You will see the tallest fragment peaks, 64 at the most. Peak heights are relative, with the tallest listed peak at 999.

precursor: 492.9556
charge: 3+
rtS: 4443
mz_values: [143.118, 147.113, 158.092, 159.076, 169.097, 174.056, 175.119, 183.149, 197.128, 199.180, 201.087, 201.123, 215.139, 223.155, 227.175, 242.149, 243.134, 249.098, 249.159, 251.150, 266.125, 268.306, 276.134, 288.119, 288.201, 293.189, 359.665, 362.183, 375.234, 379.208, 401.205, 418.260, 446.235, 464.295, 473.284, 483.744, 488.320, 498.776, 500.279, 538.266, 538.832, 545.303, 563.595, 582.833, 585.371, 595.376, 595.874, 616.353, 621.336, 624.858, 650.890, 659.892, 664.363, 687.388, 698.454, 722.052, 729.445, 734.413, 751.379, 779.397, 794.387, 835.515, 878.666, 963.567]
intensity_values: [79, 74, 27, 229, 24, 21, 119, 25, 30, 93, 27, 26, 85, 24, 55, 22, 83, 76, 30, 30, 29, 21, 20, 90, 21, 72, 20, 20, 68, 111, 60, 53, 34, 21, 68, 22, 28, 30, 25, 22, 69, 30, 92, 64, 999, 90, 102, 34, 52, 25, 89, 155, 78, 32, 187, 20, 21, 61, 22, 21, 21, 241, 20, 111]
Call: SAELIQHIPLSLR
Estimated confidence: 99%
Other candidates: none found
Molecular formula: C66H113N19O19
Theoretical neutral mass: 1475.8460 Da
Mass error: -0.7 ppm
Backbone bonds with an ion: 11 of 12
Taxon: Homo sapiens
Measured neutral mass: 1475.845 Da
Order not fixed by the main ion series: S1-A2
Assigned peaks: 158.09: y1-NH3 | 159.08: b2 | 175.12: y1 | 199.18: internal-LI-CO | 201.09: internal-AE | 201.12: internal-LS | 215.14: internal-EL-CO | 223.16: internal-HI-CO | 227.18: internal-LI | 242.15: internal-IQ | 243.13: internal-EL | 251.15: internal-HI | 266.13: internal-QH | 288.12: b3 | 288.20: y2 | 293.19: y5^2 | 375.23: y3 | 379.21: internal-IQH | 401.21: b4 | 418.26: y7^2 | 473.28: y8-H2O^2 | 488.32: y4 | 538.83: y9^2 | 585.37: y5 | 595.38: y10^2 | 595.87: y10^2 13C | 650.89: y11-H2O^2 | 659.89: y11^2 | 698.45: y6 | 779.40: b7 | 835.52: y7 | 963.57: y8

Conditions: The biological material was derived from Homo sapiens. Experimental condition: strain: NB4; material: cells; medium: RPMI-1640; method: label-free nanoLC-MS/MS, Q Exactive, Top10 HCD. The data were collected using HCD fragmentation.